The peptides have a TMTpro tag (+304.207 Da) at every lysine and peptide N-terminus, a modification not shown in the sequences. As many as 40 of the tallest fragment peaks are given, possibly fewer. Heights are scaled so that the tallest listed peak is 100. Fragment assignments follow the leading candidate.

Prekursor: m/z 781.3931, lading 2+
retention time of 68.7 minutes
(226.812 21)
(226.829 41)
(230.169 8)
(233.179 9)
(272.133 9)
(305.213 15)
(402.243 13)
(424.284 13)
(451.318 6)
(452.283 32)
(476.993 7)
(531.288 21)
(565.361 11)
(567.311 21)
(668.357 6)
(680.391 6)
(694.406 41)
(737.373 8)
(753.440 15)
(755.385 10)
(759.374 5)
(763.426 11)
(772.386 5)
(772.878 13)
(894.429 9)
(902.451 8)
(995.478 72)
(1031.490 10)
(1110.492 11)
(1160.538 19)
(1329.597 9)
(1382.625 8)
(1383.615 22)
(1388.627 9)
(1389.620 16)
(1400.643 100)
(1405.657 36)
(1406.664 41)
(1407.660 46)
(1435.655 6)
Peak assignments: {"y2-NH3": 272.133, "whole tag": 305.213, "y3": 402.243, "a1": 424.284, "b1": 452.283, "y4": 531.288, "b2": 567.311, "b3": 668.357, "b4-H2O": 737.373, "b4": 755.385, "precursor-H2O 2+": 772.386, "precursor-NH3 2+": 772.878, "y7": 894.429, "b5": 902.451, "y8": 995.478, "b6": 1031.490, "y9": 1110.492, "b7": 1160.538}
Candidate sequences:
1. FDTSFEELNR, 0.99
Formula: C63[13C]7H105N15[15N]2O23 | Mass error: -1.8 ppm | Bond coverage: 7 of 9 | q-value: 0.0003 | Protein: DNA repair protein RadA (radA, Q6MJQ7) | Protein positions: 78-87 | Measured neutral mass: 1560.772 Da | Order not shown by the fragments: L8-R10

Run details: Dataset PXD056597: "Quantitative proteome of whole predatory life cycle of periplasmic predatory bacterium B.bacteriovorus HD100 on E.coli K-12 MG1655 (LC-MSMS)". Organism: Bdellovibrio bacteriovorus HD100. Experimental condition: strain: HD100 and K-12 MG1655; material: cell pellet; genotype: wild type; medium: Ca/HEPES buffer. Cleaved with trypsin. MS/MS acquired on Orbitrap Fusion Lumos.